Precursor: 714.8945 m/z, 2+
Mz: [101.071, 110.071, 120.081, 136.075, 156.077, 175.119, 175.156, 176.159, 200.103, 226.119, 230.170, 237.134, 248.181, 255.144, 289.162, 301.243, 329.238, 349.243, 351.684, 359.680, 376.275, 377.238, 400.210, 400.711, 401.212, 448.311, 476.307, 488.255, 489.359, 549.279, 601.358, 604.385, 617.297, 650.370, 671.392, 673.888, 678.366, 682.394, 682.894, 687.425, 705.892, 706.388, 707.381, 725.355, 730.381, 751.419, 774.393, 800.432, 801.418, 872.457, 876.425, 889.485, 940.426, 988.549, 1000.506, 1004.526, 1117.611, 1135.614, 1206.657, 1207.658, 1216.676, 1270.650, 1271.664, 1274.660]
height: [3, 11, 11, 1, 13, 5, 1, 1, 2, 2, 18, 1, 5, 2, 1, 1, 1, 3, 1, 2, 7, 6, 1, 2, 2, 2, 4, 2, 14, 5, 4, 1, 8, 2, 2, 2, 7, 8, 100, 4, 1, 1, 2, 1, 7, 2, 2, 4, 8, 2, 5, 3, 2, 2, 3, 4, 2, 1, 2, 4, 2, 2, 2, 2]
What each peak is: y1 (376.275); y2 (489.359); y3 (604.385); y4 (751.419); b1 (377.238); b2 (476.307); b4 (678.366); b6 (940.426); y4-CH4SO (687.425); y6-CH4SO (889.485); y7-CH4SO (988.549); b6-CH4SO (876.425); a1 (349.243); a2 (448.311); a4 (650.370); p-CH4SO^2 (682.894); p-H2O^2 (705.892); imm F (120.081); cleaved tag (230.170); p-H2O^2 iso1 (706.388)
Proposed peptide: [TMT6plex]-FVSDM[Oxidation]DLK[TMT6plex]
Probability correct: 99%
Precursor mass error: +0.6 ppm; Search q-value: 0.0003; Protein: Inosine-5'-monophosphate dehydrogenase (guaB, A0A6P1ZEJ9); Neutral mass: 1427.774 Da

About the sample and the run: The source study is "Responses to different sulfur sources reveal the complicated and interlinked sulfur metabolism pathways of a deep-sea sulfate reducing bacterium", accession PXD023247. The sample material stems from Oceanidesulfovibrio marinus. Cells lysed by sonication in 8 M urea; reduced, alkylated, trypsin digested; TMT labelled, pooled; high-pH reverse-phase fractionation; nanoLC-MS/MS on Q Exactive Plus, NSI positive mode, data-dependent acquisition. The sample: run type: fraction series; strain: CS1; material: cells. Protein digestion was performed with trypsin. Fragmentation was carried out by HCD, with Q Exactive Plus as the instrument.